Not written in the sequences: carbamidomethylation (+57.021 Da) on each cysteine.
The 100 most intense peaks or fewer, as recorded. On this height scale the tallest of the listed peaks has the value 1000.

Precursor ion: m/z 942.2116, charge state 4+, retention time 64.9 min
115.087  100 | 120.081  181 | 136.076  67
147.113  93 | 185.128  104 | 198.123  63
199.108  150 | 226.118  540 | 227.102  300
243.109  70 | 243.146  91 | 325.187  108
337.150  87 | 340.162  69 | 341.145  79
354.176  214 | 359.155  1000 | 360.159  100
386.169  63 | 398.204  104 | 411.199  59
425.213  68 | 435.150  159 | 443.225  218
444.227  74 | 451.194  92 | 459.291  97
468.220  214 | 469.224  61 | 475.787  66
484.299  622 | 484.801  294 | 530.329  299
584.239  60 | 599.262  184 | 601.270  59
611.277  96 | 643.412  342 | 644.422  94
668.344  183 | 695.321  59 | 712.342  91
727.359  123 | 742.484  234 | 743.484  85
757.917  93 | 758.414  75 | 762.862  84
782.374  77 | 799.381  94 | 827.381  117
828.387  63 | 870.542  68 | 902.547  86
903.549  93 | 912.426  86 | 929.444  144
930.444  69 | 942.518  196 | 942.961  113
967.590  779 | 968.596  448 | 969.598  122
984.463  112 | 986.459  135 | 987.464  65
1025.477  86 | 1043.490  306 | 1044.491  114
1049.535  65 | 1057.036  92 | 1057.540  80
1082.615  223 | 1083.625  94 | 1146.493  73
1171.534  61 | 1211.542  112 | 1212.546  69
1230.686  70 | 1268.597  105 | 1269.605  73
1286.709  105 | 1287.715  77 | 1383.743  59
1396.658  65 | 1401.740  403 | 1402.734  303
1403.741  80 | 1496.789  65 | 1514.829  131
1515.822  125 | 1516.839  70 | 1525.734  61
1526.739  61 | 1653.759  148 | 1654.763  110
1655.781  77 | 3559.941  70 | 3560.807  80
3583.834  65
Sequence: LAGSNPQGGFGGPQQQQ[+0.9840]PQQNMLN[+0.9840]GFDPQVLAQALK
Est. probability: 0.80
Competing matches: LAGSNPQGGFGGPQQQ[+0.9840]QPQQNMLN[+0.9840]GFDPQVLAQALK (confidence 0.10); LAGSNPQGGFGGPQQQQPQQNMLN[+0.9840]GFDPQVLAQALK as its M+1 isotope (confidence 0.05)
Precursor neutral mass: 3764.817 Da
Annotation, assuming the first: 120.08: imm. F, 147.11: y1, 185.13: b2, 198.12: int PQ-CO, 199.11: int Q[+0.9840]P-CO, 226.12: int PQ, 227.10: int Q[+0.9840]P, 243.11: int QN, 325.19: int PQV, 340.16: int NPQ, 341.15: int DPQ, 354.18: int PQQ, 360.16: int MLN[+0.9840], 386.17: int QQQ[+0.9840], 411.20: int GPQQ, 425.21: b5-H2O, 435.15: int N[+0.9840]GFD, 443.23: b5, 444.23: b5 iso1, 459.29: y4, 468.22: int PQQN, 469.22: int PQQN iso1, 475.79: y9-NH3++, 484.30: y9++, 484.80: y9++ iso1, 530.33: y5, 599.26: int PQQNM, 611.28: int PQQQQ[+0.9840], 643.41: y6, 668.34: b7, 712.34: int PQQNML, 742.48: y7, 743.48: y7 iso1, 757.92: y14++, 758.41: y14++ iso1, 782.37: b9, 870.54: y8, 912.43: b10-NH3, 929.44: b10, 930.44: b10 iso1, 967.59: y9, 968.60: y9 iso1, 969.60: y9 iso2, 986.46: b11, 987.46: b11 iso1, 1025.48: b12-H2O, 1043.49: b12, 1044.49: b12 iso1, 1057.04: y19++, 1057.54: y19++ iso1, 1082.62: y10, 1083.63: y10 iso1, 1268.60: b14, 1269.61: b14 iso1, 1286.71: y12, 1287.72: y12 iso1, 1383.74: y13-H2O, 1396.66: b15, 1401.74: y13, 1402.73: y13 iso1, 1403.74: y13 iso2, 1496.79: y14-H2O, 1514.83: y14, 1515.82: y14 iso1, 1653.76: b17, 1654.76: b17 iso1

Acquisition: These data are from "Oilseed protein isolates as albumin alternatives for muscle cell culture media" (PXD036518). The sample: organism: Brassica napus; material: rapeseed protein isolate; extract: alkaline extraction, acid precipitation, soluble at pH 7.2, ultrafiltration 3 kDa. Digestion protease: trypsin. The mass spectrometer used was Orbitrap Exploris 480, with HCD as the fragmentation method.